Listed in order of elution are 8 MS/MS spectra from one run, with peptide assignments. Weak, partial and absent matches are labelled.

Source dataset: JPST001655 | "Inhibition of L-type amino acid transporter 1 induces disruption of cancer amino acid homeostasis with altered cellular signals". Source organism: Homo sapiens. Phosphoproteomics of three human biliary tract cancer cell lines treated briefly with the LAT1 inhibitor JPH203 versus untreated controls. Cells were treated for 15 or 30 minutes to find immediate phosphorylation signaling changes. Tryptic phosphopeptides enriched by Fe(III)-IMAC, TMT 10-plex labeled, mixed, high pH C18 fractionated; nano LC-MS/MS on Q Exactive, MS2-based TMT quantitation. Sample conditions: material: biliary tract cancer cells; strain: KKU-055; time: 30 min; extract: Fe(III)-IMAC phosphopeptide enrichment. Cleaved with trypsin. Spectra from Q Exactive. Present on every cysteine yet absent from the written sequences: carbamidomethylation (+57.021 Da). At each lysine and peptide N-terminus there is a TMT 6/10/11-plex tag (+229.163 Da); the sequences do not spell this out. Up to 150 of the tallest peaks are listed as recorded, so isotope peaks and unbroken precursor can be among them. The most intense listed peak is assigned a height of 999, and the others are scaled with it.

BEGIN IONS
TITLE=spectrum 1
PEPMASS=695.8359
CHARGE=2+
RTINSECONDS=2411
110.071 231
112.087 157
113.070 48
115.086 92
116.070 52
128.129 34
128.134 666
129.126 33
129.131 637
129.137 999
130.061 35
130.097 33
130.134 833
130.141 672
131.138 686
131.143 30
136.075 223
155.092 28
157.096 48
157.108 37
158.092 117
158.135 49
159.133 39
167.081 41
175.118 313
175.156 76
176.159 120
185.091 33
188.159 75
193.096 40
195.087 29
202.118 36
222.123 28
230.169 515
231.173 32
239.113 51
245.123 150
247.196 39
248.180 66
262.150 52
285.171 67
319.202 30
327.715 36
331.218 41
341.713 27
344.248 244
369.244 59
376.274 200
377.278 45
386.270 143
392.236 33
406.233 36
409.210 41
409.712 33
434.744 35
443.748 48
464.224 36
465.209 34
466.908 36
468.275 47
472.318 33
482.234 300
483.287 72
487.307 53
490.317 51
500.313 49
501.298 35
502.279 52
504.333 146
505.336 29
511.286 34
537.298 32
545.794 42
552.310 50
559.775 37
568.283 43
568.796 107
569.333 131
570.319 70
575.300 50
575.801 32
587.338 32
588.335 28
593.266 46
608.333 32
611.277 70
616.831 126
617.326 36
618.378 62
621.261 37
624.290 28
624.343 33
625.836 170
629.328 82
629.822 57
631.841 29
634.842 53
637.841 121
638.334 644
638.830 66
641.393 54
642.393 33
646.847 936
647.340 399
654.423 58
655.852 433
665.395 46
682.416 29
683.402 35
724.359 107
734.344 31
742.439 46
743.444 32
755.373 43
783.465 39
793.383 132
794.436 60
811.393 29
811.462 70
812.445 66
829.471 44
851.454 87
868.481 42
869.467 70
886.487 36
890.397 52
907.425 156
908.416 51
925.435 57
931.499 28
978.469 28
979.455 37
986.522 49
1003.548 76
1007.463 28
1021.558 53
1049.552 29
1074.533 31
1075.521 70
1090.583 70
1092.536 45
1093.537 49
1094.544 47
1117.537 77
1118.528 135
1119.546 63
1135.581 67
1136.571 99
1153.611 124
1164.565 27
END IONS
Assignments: 112.087 is Imm-R-NH3, 128.129 is tag reporter, 128.134 is tag reporter, 129.126 is tag reporter, 129.131 is tag reporter, 129.137 is tag reporter, 130.134 is tag reporter, 130.141 is tag reporter, 131.138 is tag reporter, 131.143 is tag reporter, 136.075 is Imm-Y, 157.108 is y1-H2O+, 158.092 is y1-NH3+, 175.118 is y1+, 230.169 is cleaved tag, 231.173 is cleaved tag iso1, 245.123 is y2-NH3+, 262.150 is y2+, 341.713 is b4-H3PO4++, 386.270 is b1+, 406.233 is b5-H3PO4++, 434.744 is b6-H3PO4++, 464.224 is y4-H2O+, 465.209 is y4-NH3+, 472.318 is a2+, 482.234 is y4+, 483.287 is b2-NH3+, 500.313 is b2+, 569.333 is b3-H3PO4+, 593.266 is y5-H2O+, 611.277 is y5+, 646.847 is p-H3PO4++, 682.416 is b4-H3PO4+, 724.359 is y6+, 793.383 is y7-H3PO4+, 811.462 is b5-H3PO4+, 868.481 is b6-H3PO4+, 907.425 is y8-H3PO4+
Hits:
1. RNS(ph)LEGYSR: 0.99
Error: -2.3 ppm
Source protein: Putative RNA-binding protein 15B (RBM15B, Q8NDT2)
Location: 560-568
Stretches of unproven order: G6-Y7

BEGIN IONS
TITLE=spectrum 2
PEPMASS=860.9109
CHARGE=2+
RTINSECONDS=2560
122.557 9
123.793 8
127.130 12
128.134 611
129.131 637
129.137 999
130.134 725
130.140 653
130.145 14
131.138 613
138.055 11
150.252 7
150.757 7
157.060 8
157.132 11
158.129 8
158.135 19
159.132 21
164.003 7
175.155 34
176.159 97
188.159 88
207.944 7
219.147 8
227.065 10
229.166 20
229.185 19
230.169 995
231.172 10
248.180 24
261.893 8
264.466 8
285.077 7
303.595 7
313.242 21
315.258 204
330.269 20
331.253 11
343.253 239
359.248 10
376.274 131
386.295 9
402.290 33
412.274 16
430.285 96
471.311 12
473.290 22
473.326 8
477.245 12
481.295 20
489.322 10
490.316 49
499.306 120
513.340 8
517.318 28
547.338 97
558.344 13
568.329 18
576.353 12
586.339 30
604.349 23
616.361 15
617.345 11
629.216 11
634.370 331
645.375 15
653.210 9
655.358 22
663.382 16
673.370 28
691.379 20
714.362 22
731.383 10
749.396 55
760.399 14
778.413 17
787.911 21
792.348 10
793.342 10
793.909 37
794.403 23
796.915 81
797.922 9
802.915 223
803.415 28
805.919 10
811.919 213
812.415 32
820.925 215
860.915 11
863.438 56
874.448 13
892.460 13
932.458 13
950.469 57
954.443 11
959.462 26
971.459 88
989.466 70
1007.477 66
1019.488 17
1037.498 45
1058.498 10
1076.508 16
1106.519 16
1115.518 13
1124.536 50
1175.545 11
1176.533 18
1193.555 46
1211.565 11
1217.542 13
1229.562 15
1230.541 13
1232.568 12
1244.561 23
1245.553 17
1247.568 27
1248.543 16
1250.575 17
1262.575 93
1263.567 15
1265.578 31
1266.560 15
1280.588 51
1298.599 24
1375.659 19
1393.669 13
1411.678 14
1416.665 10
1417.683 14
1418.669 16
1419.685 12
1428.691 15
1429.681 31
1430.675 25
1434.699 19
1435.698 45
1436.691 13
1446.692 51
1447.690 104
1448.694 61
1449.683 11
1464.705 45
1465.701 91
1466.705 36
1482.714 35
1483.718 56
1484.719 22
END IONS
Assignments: 127.130 is tag reporter, 128.134 is tag reporter, 129.131 is tag reporter, 129.137 is tag reporter, 130.134 is tag reporter, 130.140 is tag reporter, 130.145 is tag reporter, 131.138 is tag reporter, 230.169 is cleaved tag, 231.172 is cleaved tag iso1, 315.258 is a1+, 343.253 is b1+, 359.248 is y1-NH3+, 376.274 is y1+, 402.290 is a2+, 412.274 is b2-H2O+, 430.285 is b2+, 473.290 is y2-NH3+, 489.322 is a3+, 490.316 is y2+, 499.306 is b3-H2O+, 517.318 is b3+, 547.338 is y3+, 576.353 is a4+, 586.339 is b4-H2O+, 604.349 is b4+, 616.361 is y4-H2O+, 617.345 is y4-NH3+, 634.370 is y4+, 663.382 is a5+, 673.370 is b5-H2O+, 691.379 is b5+, 731.383 is y5-H2O+, 749.396 is y5+, 760.399 is b6-H3PO4+, 811.919 is p-H3PO4++, 812.415 is p-H3PO4++ iso1, 863.438 is y6+, 874.448 is b7-H3PO4+, 932.458 is y7-H3PO4+, 989.466 is b8-H3PO4+, 1019.488 is y8-H3PO4+, 1076.508 is b9-H3PO4+, 1106.519 is y9-H3PO4+, 1193.555 is y10-H3PO4+, 1247.568 is b11-H3PO4+, 1280.588 is y11-H3PO4+
Hits:
1. LSSSSS(ph)NDSGNK: 0.45
2. LSSSS(ph)SNDSGNK: 0.25
3. LSSS(ph)SSNDSGNK: 0.15
4. LSS(ph)SSSNDSGNK: 0.10
Too few site-determining ions to place the modification firmly.
Source protein: Neuroblast differentiation-associated protein AHNAK (AHNAK, Q09666)
Location: 5862-5873

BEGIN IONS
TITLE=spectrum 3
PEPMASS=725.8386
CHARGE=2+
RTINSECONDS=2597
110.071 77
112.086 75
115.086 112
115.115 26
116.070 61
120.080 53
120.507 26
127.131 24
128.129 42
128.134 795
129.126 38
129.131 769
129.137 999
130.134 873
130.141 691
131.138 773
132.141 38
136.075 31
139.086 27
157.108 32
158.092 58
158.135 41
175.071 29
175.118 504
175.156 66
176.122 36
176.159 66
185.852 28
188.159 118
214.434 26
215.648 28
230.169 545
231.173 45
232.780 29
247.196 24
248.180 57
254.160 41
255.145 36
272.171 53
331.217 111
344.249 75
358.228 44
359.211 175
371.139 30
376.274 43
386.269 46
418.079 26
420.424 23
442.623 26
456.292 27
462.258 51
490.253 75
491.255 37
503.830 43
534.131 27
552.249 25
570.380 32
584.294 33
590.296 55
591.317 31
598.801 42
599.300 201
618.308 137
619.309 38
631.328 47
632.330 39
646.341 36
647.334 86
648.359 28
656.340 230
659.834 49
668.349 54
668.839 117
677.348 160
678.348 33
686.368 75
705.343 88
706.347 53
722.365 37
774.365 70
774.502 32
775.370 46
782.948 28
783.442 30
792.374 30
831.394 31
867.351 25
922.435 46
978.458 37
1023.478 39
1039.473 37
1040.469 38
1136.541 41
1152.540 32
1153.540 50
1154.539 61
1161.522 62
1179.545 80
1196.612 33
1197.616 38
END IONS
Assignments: 112.086 is Imm-R-NH3, 120.080 is Imm-F, 127.131 is tag reporter, 128.129 is tag reporter, 128.134 is tag reporter, 129.126 is tag reporter, 129.131 is tag reporter, 129.137 is tag reporter, 130.134 is tag reporter, 130.141 is tag reporter, 131.138 is tag reporter, 132.141 is tag reporter iso1, 157.108 is y1-H2O+, 158.092 is y1-NH3+, 175.118 is y1+, 176.122 is y1+ iso1, 230.169 is cleaved tag, 231.173 is cleaved tag iso1, 331.217 is y2+, 359.211 is b1+, 462.258 is a2+, 490.253 is b2+, 491.255 is b2+ iso1, 618.308 is b3+, 619.309 is b3+ iso1, 648.359 is y5-H3PO4+, 677.348 is a4+, 678.348 is a4+ iso1, 705.343 is b4+, 706.347 is b4+ iso1, 774.365 is b5-H2O+, 775.370 is b5-H2O+ iso1, 792.374 is b5+
Hits:
1. EMQSSFT(ph)RR: 0.95
Error: -0.8 ppm
Source protein: BRCA1-A complex subunit RAP80 (UIMC1, Q96RL1)
Location: 664-672
Stretches of unproven order: F6-T7

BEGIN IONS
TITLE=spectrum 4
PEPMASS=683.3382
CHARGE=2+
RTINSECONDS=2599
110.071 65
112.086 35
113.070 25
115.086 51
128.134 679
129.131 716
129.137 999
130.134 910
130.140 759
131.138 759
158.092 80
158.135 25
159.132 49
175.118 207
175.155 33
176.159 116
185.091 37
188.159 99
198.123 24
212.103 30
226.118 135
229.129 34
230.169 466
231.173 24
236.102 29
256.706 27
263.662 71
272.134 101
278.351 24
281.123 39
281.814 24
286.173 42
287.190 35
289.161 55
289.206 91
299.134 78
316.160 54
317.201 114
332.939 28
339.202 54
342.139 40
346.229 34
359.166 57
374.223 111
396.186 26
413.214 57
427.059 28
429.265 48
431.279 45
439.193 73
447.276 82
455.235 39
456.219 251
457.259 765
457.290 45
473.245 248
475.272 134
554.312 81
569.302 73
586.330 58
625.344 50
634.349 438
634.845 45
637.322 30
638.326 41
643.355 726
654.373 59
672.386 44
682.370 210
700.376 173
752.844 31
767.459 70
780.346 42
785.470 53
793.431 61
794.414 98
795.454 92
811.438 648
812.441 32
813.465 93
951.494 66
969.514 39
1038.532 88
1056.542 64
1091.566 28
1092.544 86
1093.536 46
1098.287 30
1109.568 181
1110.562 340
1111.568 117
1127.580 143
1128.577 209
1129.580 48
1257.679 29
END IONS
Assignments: 112.086 is Imm-R-NH3, 128.134 is tag reporter, 129.131 is tag reporter, 129.137 is tag reporter, 130.134 is tag reporter, 130.140 is tag reporter, 131.138 is tag reporter, 158.092 is y1-NH3+, 175.118 is y1+, 185.091 is int PS, 198.123 is int PQ-CO, 226.118 is int PQ, 230.169 is cleaved tag, 231.173 is cleaved tag iso1, 272.134 is y2-NH3+, 281.123 is int PSN-H2O, 289.161 is y2+, 289.206 is a1+, 299.134 is int PSN, 317.201 is b1+, 339.202 is int PQL, 346.229 is a2+, 359.166 is y3-NH3+, 374.223 is b2+, 455.235 is y4-H2O+, 456.219 is y4-NH3+, 457.259 is b3-H3PO4+, 473.245 is y4+, 554.312 is b4-H3PO4+, 569.302 is y5-NH3+, 586.330 is y5+, 634.349 is p-H3PO4++, 634.845 is p-H3PO4++ iso1, 780.346 is b5+, 793.431 is y7-H2O+, 794.414 is y7-NH3+, 795.454 is b6-H3PO4+, 811.438 is y7+, 812.441 is y7+ iso1, 951.494 is y9-H3PO4+
Hits:
1. SGT(ph)PQLPSNR: 0.99
Error: -2.5 ppm
Source protein: Isoform 2 of Galectin-8 (LGALS8, O00214-2)
Location: 178-187
Stretches of unproven order: P4-Q5, P7-S8

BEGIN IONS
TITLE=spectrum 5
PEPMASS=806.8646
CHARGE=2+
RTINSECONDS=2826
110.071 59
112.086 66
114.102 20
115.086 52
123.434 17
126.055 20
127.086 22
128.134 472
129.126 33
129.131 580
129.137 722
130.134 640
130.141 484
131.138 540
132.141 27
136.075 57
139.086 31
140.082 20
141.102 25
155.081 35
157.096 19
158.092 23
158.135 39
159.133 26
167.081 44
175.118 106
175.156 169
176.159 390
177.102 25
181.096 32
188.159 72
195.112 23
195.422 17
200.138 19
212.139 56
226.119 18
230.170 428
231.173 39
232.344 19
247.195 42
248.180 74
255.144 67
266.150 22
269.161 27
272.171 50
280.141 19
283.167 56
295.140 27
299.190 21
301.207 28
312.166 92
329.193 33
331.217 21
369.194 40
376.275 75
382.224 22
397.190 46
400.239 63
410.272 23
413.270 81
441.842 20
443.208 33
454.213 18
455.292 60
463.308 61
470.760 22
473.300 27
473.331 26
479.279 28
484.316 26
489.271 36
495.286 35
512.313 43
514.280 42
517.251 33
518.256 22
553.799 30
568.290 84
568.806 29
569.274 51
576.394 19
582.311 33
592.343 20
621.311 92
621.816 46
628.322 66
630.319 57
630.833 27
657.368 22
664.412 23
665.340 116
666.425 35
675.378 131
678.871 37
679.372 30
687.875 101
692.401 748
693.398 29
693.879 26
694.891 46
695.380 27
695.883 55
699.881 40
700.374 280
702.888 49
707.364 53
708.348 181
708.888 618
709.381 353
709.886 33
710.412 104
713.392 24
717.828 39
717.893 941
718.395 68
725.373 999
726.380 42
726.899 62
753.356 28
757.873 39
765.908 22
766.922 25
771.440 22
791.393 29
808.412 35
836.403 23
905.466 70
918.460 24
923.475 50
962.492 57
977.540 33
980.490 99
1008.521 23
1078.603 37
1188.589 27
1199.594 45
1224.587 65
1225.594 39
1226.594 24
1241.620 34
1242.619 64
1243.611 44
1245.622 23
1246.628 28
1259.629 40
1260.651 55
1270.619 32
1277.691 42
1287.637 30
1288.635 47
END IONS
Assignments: 112.086 is Imm-R-NH3, 128.134 is tag reporter, 129.126 is tag reporter, 129.131 is tag reporter, 129.137 is tag reporter, 130.134 is tag reporter, 130.141 is tag reporter, 131.138 is tag reporter, 132.141 is tag reporter iso1, 158.092 is y1-NH3+, 175.118 is y1+, 230.170 is cleaved tag, 231.173 is cleaved tag iso1, 255.144 is y2-NH3+, 266.150 is int PPA, 272.171 is y2+, 312.166 is y3-NH3+, 329.193 is y3+, 397.190 is int PPAM, 443.208 is y4-NH3+, 454.213 is int PPAMG, 455.292 is b2-H3PO4+, 512.313 is b3-H3PO4+, 628.322 is y6+, 708.348 is y7-NH3+, 725.373 is y7+, 726.380 is y7+ iso1, 757.873 is p-H3PO4++, 905.466 is y9-H3PO4+, 962.492 is y10-H3PO4+
Hits:
1. S(ph)RGPT(ph)PPAMGPR: 0.99
Error: -3.1 ppm
Source protein: MAP7 domain-containing protein 1 (MAP7D1, Q3KQU3)
Location: 93-104
Stretches of unproven order: S1-T5, P7-M9

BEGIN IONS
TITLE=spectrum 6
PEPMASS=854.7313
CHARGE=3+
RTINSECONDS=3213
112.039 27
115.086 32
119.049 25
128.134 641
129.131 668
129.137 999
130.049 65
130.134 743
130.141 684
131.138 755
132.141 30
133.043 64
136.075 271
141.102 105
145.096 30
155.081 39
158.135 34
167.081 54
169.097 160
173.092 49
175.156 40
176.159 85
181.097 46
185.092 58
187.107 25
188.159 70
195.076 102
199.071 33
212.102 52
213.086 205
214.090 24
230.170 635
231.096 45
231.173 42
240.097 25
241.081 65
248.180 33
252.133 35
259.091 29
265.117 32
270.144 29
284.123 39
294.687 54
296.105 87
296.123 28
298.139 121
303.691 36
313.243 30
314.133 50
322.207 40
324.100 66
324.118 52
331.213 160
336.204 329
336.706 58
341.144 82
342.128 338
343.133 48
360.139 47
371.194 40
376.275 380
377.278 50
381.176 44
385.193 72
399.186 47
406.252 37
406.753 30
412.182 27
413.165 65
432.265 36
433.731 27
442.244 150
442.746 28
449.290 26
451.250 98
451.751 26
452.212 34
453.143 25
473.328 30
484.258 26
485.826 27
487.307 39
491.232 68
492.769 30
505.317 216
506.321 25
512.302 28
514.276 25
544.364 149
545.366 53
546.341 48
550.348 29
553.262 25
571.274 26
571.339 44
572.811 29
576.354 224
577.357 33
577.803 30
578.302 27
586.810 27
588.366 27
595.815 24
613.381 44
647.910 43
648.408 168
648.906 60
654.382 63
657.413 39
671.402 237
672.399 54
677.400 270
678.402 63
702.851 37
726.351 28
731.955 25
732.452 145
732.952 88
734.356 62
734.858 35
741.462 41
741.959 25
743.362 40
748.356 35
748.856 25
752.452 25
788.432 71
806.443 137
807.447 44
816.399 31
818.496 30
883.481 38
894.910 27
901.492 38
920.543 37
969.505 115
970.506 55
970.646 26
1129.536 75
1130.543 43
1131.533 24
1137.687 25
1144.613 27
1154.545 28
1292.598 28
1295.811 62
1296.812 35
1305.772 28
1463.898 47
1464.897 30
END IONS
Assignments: 128.134 is tag reporter, 129.131 is tag reporter, 129.137 is tag reporter, 130.134 is tag reporter, 130.141 is tag reporter, 131.138 is tag reporter, 132.141 is tag reporter iso1, 133.043 is Imm-C(cam), 136.075 is Imm-Y, 230.170 is cleaved tag, 231.173 is cleaved tag iso1, 294.687 is b3++, 296.123 is int PDT-H2O, 314.133 is int PDT, 331.213 is b1+, 336.204 is b4-H3PO4++, 336.706 is b4-H3PO4++ iso1, 376.275 is y1+, 377.278 is y1+ iso1, 385.193 is b4++, 432.265 is b2+, 442.244 is b6-H3PO4++, 442.746 is b6-H3PO4++ iso1, 453.143 is int CYE, 487.307 is y2-H2O+, 491.232 is b6++, 492.769 is b7-H3PO4++, 505.317 is y2+, 506.321 is y2+ iso1, 571.339 is b3-NH3+, 576.354 is y3+, 577.357 is y3+ iso1, 586.810 is b9-H3PO4++, 588.366 is b3+, 671.402 is b4-H3PO4+, 672.399 is b4-H3PO4+ iso1, 677.400 is y4+, 678.402 is y4+ iso1, 748.356 is b11-H3PO4++, 748.856 is b11-H3PO4++ iso1, 788.432 is y5-H2O+, 806.443 is y5+, 807.447 is y5+ iso1, 883.481 is b6-H3PO4+, 969.505 is y6+, 970.506 is y6+ iso1, 1129.536 is y7+, 1130.543 is y7+ iso1, 1292.598 is y8+
Hits:
1. TTRT(ph)PDTSTYCYETAEK: 0.99
Error: -1.6 ppm
Source protein: Microtubule-associated protein 1B (MAP1B, P46821)
Location: 2031-2047
Stretches of unproven order: P5-D6, T7-T9

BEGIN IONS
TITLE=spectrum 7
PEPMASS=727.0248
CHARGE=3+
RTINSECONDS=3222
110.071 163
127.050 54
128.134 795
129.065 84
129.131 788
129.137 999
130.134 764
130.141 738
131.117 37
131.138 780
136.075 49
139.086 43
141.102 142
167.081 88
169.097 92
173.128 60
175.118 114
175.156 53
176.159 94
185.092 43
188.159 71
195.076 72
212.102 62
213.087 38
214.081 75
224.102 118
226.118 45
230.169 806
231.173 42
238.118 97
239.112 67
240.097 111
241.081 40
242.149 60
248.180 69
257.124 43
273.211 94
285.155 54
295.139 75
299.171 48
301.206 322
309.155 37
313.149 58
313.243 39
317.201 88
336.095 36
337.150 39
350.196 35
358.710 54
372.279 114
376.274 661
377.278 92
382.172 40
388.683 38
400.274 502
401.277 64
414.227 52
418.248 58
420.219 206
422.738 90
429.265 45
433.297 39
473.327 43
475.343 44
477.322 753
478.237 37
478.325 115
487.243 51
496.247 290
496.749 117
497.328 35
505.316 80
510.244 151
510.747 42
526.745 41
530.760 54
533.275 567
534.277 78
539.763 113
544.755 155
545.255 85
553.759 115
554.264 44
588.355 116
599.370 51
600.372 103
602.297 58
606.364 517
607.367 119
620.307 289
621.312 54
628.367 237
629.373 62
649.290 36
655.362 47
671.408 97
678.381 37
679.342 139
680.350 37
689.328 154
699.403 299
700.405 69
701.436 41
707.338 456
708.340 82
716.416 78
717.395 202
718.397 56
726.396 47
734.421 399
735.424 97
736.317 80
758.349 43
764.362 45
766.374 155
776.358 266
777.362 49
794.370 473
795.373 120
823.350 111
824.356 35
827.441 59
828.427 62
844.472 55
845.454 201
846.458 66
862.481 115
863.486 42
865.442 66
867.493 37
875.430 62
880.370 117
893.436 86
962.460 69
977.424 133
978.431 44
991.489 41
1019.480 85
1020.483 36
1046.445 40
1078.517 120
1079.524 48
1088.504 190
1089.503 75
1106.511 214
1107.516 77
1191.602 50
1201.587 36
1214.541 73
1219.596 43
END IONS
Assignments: 128.134 is tag reporter, 129.131 is tag reporter, 129.137 is tag reporter, 130.134 is tag reporter, 130.141 is tag reporter, 131.138 is tag reporter, 230.169 is cleaved tag, 231.173 is cleaved tag iso1, 242.149 is int LQ, 257.124 is int QQ, 317.201 is b1+, 358.710 is y4-H2O++, 376.274 is y1+, 377.278 is y1+ iso1, 418.248 is b2+, 422.738 is y5-H2O++, 477.322 is y2+, 478.325 is y2+ iso1, 533.275 is b3+, 534.277 is b3+ iso1, 588.355 is y3-H2O+, 602.297 is b4-H2O+, 606.364 is y3+, 607.367 is y3+ iso1, 620.307 is b4+, 621.312 is b4+ iso1, 679.342 is a5+, 680.350 is a5+ iso1, 689.328 is b5-H2O+, 707.338 is b5+, 708.340 is b5+ iso1, 716.416 is y4-H2O+, 717.395 is y4-NH3+, 718.397 is y4-NH3+ iso1, 734.421 is y4+, 735.424 is y4+ iso1, 766.374 is a6+, 776.358 is b6-H2O+, 777.362 is b6-H2O+ iso1, 794.370 is b6+, 795.373 is b6+ iso1, 844.472 is y5-H2O+, 845.454 is y5-NH3+, 846.458 is y5-NH3+ iso1, 862.481 is y5+, 863.486 is y5+ iso1, 865.442 is a7+, 875.430 is b7-H2O+, 893.436 is b7+, 962.460 is b8-H3PO4+, 1019.480 is b9-H3PO4+, 1020.483 is b9-H3PO4+ iso1, 1106.511 is b10-H3PO4+, 1107.516 is b10-H3PO4+ iso1, 1219.596 is b11-H3PO4+
Hits:
1. STDSSSVS(ph)GSLQQETK: 0.95
Error: +3.1 ppm
Source protein: Caspase activity and apoptosis inhibitor 1 (CAAP1, Q9H8G2)
Location: 89-104
Stretches of unproven order: S8-L11

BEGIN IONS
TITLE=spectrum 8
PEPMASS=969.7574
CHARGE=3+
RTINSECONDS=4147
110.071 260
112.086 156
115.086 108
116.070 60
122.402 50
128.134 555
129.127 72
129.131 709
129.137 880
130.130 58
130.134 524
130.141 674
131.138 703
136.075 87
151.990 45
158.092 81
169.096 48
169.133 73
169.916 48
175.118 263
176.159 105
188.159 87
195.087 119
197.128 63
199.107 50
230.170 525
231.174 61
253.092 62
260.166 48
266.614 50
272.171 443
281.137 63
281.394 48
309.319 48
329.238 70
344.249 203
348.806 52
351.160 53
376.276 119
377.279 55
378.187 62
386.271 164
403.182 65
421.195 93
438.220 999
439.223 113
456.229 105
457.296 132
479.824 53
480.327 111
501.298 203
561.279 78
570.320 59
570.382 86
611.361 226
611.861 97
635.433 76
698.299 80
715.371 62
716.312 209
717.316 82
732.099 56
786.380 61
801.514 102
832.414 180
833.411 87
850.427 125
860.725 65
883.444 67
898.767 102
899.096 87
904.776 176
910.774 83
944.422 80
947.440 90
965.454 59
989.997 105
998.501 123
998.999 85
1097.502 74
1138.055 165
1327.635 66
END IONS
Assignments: 110.071 is Imm-H, 112.086 is Imm-R-NH3, 128.134 is tag reporter, 129.127 is tag reporter, 129.131 is tag reporter, 129.137 is tag reporter, 130.130 is tag reporter, 130.134 is tag reporter, 130.141 is tag reporter, 131.138 is tag reporter, 136.075 is Imm-Y, 158.092 is y1-NH3+, 175.118 is y1+, 230.170 is cleaved tag, 231.174 is cleaved tag iso1, 386.271 is b1+, 438.220 is y4-H3PO4+, 439.223 is y4-H3PO4+ iso1, 501.298 is b2+, 561.279 is b7++, 570.320 is b3-H2O+, 716.312 is y6-H3PO4+, 717.316 is y6-H3PO4+ iso1, 786.380 is b12-H3PO4++, 832.414 is b5-H2O+, 833.411 is b5-H2O+ iso1, 850.427 is b5+, 944.422 is y8-H3PO4+, 947.440 is b6-H2O+, 965.454 is b6+, 989.997 is b15++, 998.501 is b16-H3PO4++, 998.999 is b16-H3PO4++ iso1
Hits:
1. RDSFDDRGPS(ph)LNPVLDYDHGS(ph)R: 0.95
Error: -2.9 ppm
Source protein: Matrin-3 (MATR3, P43243)
Location: 186-207
Stretches of unproven order: S3-D5, G8-L15, D16-S21